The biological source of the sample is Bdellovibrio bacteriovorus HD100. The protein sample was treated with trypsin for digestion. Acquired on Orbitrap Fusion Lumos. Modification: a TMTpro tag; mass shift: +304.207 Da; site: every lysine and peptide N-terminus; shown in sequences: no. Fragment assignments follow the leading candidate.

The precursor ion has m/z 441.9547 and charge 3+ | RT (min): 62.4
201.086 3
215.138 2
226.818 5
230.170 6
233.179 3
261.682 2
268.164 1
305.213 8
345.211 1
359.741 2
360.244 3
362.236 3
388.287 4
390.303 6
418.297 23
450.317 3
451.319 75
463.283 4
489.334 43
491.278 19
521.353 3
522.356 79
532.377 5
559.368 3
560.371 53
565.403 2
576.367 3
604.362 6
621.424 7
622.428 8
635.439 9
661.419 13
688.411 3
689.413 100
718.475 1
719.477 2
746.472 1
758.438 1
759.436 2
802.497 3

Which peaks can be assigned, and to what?
451.319  y1 +K
522.356  y2 +A
261.682  y2(2+)
635.439  y3 +I
418.297  b1 +L
489.334  b2 +A
560.371  b3 +A
689.413  b4 +E
802.497  b5 +I
746.472  y4-18
390.303  a1
532.377  a3
661.419  a4
201.086  internal-AE
305.213  whole tag

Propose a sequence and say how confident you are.
1. LAAEIAK - strong, 95%

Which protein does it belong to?
Signal peptide peptidase (sppA, Q6MP04), residues 243 to 249.